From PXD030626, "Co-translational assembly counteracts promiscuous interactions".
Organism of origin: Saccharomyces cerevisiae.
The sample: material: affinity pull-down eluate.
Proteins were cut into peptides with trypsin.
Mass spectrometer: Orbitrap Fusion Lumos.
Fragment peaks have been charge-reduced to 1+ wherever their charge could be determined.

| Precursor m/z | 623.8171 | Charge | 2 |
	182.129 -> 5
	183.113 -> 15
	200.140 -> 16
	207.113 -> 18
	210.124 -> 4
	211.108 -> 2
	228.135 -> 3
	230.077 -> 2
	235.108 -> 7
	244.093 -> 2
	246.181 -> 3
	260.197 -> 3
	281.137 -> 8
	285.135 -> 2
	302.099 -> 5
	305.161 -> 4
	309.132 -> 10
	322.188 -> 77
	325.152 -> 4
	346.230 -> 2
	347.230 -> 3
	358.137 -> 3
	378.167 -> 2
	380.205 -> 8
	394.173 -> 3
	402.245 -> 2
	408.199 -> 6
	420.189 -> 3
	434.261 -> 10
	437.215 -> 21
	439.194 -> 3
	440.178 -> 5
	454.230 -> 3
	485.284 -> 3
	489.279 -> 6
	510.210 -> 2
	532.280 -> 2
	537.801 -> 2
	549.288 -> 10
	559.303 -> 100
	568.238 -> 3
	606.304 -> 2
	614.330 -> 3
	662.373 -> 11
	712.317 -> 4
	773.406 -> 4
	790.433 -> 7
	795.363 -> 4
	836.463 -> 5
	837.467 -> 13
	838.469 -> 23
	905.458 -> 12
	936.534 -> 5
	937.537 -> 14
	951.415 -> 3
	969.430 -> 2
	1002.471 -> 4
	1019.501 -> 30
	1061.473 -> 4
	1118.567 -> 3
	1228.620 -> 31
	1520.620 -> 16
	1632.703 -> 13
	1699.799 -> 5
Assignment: QVNDQLDSSIK (99%)
Formula: C51H87N15O21
Calculated mass: 1245.6201 Da
Precursor error: -0.4 ppm
Share of listed intensity explained: 24%
Backbone bonds with an ion: 9 of 10
Taxon: Saccharomyces cerevisiae
Order not shown by the fragments: I10-K11
Identified fragments:
200.140	a2
210.124	b2-H2O
211.108	b2-NH3
228.135	b2
260.197	y2
325.152	b3-NH3
347.230	y3
358.137	NDQ internal
434.261	y4
439.194	b4-H2O
440.178	b4-NH3
549.288	y5
568.238	b5-NH3
662.373	y6
773.406	y7-NH3
790.433	y7
795.363	b7-H2O
905.458	y8
969.430	b9-H2O
1002.471	y9-NH3
1019.501	y9
1118.567	y10